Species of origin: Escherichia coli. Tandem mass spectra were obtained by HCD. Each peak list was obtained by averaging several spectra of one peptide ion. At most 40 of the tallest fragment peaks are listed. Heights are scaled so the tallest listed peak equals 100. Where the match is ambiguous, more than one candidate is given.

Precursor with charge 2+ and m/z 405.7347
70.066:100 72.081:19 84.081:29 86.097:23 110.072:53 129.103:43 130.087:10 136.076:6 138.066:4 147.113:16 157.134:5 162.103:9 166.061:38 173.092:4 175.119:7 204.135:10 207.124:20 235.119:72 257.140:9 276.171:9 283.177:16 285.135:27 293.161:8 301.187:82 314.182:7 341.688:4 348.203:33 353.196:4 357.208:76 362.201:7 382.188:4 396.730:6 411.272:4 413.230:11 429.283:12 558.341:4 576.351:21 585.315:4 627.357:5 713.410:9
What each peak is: imm(P) at 70.066 | imm(K-NH3) at 84.081 | imm(H) at 110.072 | y1-H2O at 129.103 | y1-NH3 at 130.087 | y1 at 147.113 | y2 at 204.135 | a2 at 207.124 | b2 at 235.119 | internal HF-CO at 257.140 | internal FK at 276.171 | y3-H2O at 283.177 | internal HF at 285.135 | y3 at 301.187 | y6 2+ at 357.208 | b3 at 382.188 | prec-H2O 2+ at 396.730 | y4-H2O at 411.272 | internal HFK at 413.230 | y4 at 429.283 | y5 at 576.351 | y6 at 713.410
Peptide: PHFKPGK (99%)
Elemental formula: C39H59N11O8; Calculated monoisotopic mass: 809.4548 Da; Protein: Integration host factor subunit beta (ihfB, P0A6Y1); Position in protein: 78-84; Stretches of unproven order: none